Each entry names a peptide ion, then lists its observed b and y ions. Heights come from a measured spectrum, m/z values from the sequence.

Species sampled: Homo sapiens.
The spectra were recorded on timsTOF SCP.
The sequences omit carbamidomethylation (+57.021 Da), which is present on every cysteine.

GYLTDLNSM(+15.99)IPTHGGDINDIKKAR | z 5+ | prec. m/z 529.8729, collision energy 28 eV
334.18 40 b(3)
374.25 38 y(3)
502.35 77 y(4)
565.32 48 y(10) 2+
593.83 100 y(11) 2+
615.43 40 y(5)
662.36 85 y(12) 2+
712.88 56 y(13) 2+
761.41 62 y(14) 2+
787.37 41 b(15) 2+
844.50 15 y(7)
1200.60 32 b(22) 2+

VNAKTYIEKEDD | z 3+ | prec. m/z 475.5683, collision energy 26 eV
249.07 48 y(2)
506.21 19 y(4)
514.30 33 b(5)
570.77 100 y(9) 2+
588.82 34 b(10) 2+
606.29 86 y(10) 2+
635.25 58 y(5)
663.31 47 y(11) 2+
677.36 28 b(6)
748.34 33 y(6)
911.40 41 y(7)
919.49 24 b(8)
1012.45 28 y(8)
1140.54 30 y(9)

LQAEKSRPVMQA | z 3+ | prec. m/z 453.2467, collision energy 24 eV
242.15 56 b(2)
407.23 100 b(7) 2+
442.23 43 b(4)
455.76 84 b(8) 2+
505.29 56 b(9) 2+
558.80 21 y(10) 2+
570.81 68 b(10) 2+
634.84 86 b(11) 2+
657.36 55 b(6)
701.38 25 y(6)
788.41 63 y(7)

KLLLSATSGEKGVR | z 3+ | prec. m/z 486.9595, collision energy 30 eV
274.19 15 y(2)
331.21 27 y(3)
355.27 59 b(3)
366.70 100 y(7) 2+
417.23 61 y(8) 2+
452.75 40 y(9) 2+
459.30 91 y(4)
468.35 20 b(4)
496.26 43 y(10) 2+
500.79 31 b(10) 2+
552.80 28 y(11) 2+
588.35 20 y(5)
609.35 38 y(12) 2+
626.42 21 b(6)
645.37 28 y(6)
665.89 48 y(13) 2+
732.40 61 y(7)
833.45 41 y(8)
871.52 22 b(9)
904.48 26 y(9)
991.52 45 y(10)
1104.60 17 y(11)

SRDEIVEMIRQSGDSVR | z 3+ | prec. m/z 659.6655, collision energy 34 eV
244.14 42 b(2)
274.19 24 y(2)
359.17 38 b(3)
361.22 75 y(3)
374.68 68 y(7) 2+
488.21 92 b(4)
509.28 54 y(9) 2+
533.27 100 y(5)
574.80 36 y(10) 2+
601.29 98 b(5)
615.32 47 b(10) 2+
620.30 57 y(6)
639.32 61 y(11) 2+
688.85 55 y(12) 2+
700.36 40 b(6)
745.39 43 y(13) 2+
748.36 78 y(7)
808.89 86 b(14) 2+
809.91 35 y(14) 2+
829.41 19 b(7)
852.40 31 b(15) 2+
867.43 60 y(15) 2+
901.94 49 b(16) 2+
904.46 38 y(8)
960.45 52 b(8)
1017.54 16 y(9)

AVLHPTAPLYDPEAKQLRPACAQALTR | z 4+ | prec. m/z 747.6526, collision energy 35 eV
345.70 71 b(7) 2+
389.25 7 y(3)
394.23 48 b(8) 2+
421.26 38 b(4)
445.73 54 y(8) 2+
460.29 50 y(4)
494.26 34 y(9) 2+
518.31 48 b(5)
619.36 33 b(6)
628.85 44 y(11) 2+
638.34 35 b(12) 2+
659.38 29 y(6)
690.39 67 b(7)
692.88 20 y(12) 2+
756.92 41 y(13) 2+
792.44 100 y(14) 2+
856.96 22 y(15) 2+
890.45 14 y(8)
900.53 25 b(9)
905.49 52 y(16) 2+
963.00 35 y(17) 2+
987.50 29 y(9)
1044.54 28 y(18) 2+
1178.62 27 b(11)

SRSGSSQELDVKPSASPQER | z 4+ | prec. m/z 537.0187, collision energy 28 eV
265.14 65 y(4) 2+
388.19 75 b(4)
432.22 100 y(3)
436.22 52 y(8) 2+
475.23 43 b(5)
500.26 50 y(9) 2+
529.27 25 y(4)
549.80 47 y(10) 2+
562.26 72 b(6)
663.85 58 y(12) 2+
687.34 46 y(6)
690.32 30 b(7)
728.38 46 y(13) 2+
774.37 56 y(7)
819.36 34 b(8)
871.43 62 y(8)

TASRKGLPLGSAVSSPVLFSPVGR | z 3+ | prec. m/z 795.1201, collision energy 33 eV
406.24 53 b(8) 2+
428.26 46 y(4)
462.78 67 b(9) 2+
515.29 11 y(5)
529.80 37 y(10) 2+
619.86 100 b(13) 2+
662.36 45 y(6)
663.38 30 b(14) 2+
706.90 69 b(15) 2+
714.43 20 b(7)
755.42 67 b(16) 2+
775.45 41 y(7)
874.51 28 y(8)
935.03 41 b(19) 2+
971.57 30 y(9)
1068.62 29 b(11)
1145.63 23 y(11)
1238.72 29 b(13)

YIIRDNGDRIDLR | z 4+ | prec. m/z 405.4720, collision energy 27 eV
288.20 100 y(2)
336.71 62 y(5) 2+
403.23 59 y(3)
479.76 90 y(8) 2+
516.31 35 y(4)
537.27 82 y(9) 2+

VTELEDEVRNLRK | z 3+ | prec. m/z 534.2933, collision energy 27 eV
330.17 36 b(3)
393.26 53 y(6) 2+
416.30 27 y(3)
457.78 28 y(7) 2+
515.29 82 y(8) 2+
579.81 67 y(9) 2+
636.36 75 y(10) 2+
700.88 100 y(11) 2+
751.40 84 y(12) 2+

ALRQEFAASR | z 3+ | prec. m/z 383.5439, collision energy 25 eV
333.19 53 y(3)
341.23 9 b(3)
404.23 99 y(4)
444.24 52 b(8) 2+
469.29 40 b(4)
482.75 100 y(8) 2+
539.29 42 y(9) 2+
551.29 28 y(5)
598.33 47 b(5)
680.34 11 y(6)
745.40 34 b(6)